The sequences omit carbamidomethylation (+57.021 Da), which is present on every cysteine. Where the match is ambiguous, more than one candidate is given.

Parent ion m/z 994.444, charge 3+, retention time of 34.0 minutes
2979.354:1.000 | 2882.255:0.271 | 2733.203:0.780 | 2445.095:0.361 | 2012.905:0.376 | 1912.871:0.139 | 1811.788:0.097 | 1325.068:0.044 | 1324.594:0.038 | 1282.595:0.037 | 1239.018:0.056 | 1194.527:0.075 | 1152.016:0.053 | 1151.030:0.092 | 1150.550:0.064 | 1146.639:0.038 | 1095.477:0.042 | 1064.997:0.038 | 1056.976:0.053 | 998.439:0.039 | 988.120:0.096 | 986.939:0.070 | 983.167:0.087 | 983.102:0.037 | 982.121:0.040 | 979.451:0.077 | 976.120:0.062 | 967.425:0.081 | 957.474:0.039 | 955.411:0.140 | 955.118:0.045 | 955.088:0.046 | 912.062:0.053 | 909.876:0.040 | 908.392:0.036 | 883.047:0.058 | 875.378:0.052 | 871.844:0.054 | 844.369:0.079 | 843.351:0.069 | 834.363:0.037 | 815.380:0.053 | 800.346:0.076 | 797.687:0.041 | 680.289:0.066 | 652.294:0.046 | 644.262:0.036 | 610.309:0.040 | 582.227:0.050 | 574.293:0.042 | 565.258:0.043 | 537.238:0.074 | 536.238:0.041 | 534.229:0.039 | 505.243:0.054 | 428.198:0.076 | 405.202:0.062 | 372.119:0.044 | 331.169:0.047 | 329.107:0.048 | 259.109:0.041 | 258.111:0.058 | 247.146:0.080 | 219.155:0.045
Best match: VFSSDGSSTVTVQSAGDSH(ox)HFDVNQDNK (long shot); VFSSDGSSTVTVQSAGDSHH(ox)FDVNQDNK (long shot)
Localization is not certain.
Annotation (top candidate): 247.146: b_2, 536.238: b_5, 652.294: a_7, 680.289: b_7, 800.346: y_14^2, 967.425: b_10, 979.451: y_8, 1324.594: y_25^2, 2882.255: y_27

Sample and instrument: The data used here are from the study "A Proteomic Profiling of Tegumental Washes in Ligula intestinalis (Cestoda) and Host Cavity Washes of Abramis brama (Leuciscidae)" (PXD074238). Sample details: extract: PBS wash with protease inhibitors. Digested with trypsin. Analysis was carried out on timsTOF Pro.